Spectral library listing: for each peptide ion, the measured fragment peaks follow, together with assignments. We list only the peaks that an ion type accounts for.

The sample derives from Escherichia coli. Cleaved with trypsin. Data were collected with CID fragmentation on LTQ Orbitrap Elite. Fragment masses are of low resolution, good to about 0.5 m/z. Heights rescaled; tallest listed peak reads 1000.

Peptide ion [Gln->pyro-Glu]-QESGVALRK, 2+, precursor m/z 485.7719
146.94,308[y1] 240.93,121[b2] 286.12,88[y2-NH3] 303.12,358[y2] 322.13,120[y6++] 327.99,167[b3] 365.80,164[y7++] 367.05,653[b4-H2O] 385.06,1000[b4] 386.03,143[b4 isotope]
416.28,700[y3] 417.25,99[y3 isotope] 470.21,296[y4-NH3] 471.40,57[y4-NH3 isotope] 555.20,196[b6] 556.09,38[b6 isotope] 586.37,163[y5] 587.35,62[y5 isotope] 643.37,126[y6] 644.48,50[y6 isotope]
730.34,63[y7] 824.26,189[b8]
ID confidence: near certain

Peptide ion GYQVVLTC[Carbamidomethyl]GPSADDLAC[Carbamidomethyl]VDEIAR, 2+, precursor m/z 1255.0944
448.37,152[b4] 488.39,135[y4] 519.47,63[a5] 547.44,373[b5] 603.28,217[y5] 643.41,53[b6-NH3] 660.62,96[b6] 743.53,93[b7-H2O] 862.51,252[y7] 903.36,68[b8-H2O]
921.58,236[b8] 933.60,252[y8] 934.68,125[y8 isotope] 960.69,55[b9-H2O] 961.45,111[b9-NH3] 978.58,104[b9] 1046.72,53[y9] 1161.58,163[y10] 1233.72,108[b12] 1276.74,155[y11]
1348.86,109[b13] 1445.78,59[b14-H2O] 1446.75,86[b14-NH3] 1531.54,567[y14] 1532.72,191[y14 isotope] 1558.95,67[b15-H2O] 1559.72,85[b15-NH3] 1588.58,1000[y15] 1629.88,269[b16-H2O] 1630.92,112[b16-H2O isotope]
1748.67,482[y16] 1749.75,298[y16 isotope] 1849.79,365[y17] 1962.83,168[y18]
ID confidence: near certain